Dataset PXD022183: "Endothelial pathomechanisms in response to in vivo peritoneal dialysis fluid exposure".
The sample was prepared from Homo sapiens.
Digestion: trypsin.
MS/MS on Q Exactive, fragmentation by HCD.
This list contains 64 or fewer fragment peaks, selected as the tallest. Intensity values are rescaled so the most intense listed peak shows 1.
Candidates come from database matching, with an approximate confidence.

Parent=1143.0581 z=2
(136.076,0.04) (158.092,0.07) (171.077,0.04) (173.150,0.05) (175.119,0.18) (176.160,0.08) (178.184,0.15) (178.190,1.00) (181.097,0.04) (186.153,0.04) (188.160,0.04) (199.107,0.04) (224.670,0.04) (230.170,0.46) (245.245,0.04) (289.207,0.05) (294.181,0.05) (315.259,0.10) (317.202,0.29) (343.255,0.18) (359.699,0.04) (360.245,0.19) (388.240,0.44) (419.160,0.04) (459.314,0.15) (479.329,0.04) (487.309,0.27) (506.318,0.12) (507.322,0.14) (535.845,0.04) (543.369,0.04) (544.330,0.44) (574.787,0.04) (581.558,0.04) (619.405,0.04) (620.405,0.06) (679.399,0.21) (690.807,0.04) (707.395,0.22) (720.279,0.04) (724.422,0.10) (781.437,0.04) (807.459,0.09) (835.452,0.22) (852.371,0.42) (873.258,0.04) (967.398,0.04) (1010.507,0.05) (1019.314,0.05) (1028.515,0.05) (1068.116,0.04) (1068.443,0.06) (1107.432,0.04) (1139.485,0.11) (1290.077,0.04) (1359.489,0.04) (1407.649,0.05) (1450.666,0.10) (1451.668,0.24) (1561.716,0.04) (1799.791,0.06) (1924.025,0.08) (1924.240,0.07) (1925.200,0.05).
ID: [TMT6plex]-SAVGYQPTLATDMGTMQER
Estimated confidence: 99%
Alternative assignments: n/a
PTMs: a TMT 6/10/11-plex tag on the N-terminus; Mass error: -0.6 ppm; Explained intensity: 54%; Bond coverage: 11 of 18; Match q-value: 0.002; Protein: ATP synthase F(1) complex subunit beta, mitochondrial (ATP5F1B, P06576); Neutral mass: 2284.102 Da; Peptide ends: one end was not made by the enzyme; Order not fixed by the main ion series: P7-L9, M13-E18
Labelled peaks: 230.17 -> tag ion, 388.24 -> b2, 544.33 -> b4, 852.37 -> y7, 317.20 -> b1, 487.31 -> b3, 835.45 -> b6, 707.40 -> b5, 679.40 -> a5, 360.25 -> a2, 175.12 -> y1, 459.31 -> a3, 1139.49 -> y10, 1450.67 -> y13, 807.46 -> a6, 158.09 -> y1-NH3, 1068.44 -> y9, 289.21 -> a1, 199.11 -> PT internal, 136.08 -> Y immonium, 967.40 -> y8, 181.10 -> PT-H2O internal, 419.16 -> ATDM internal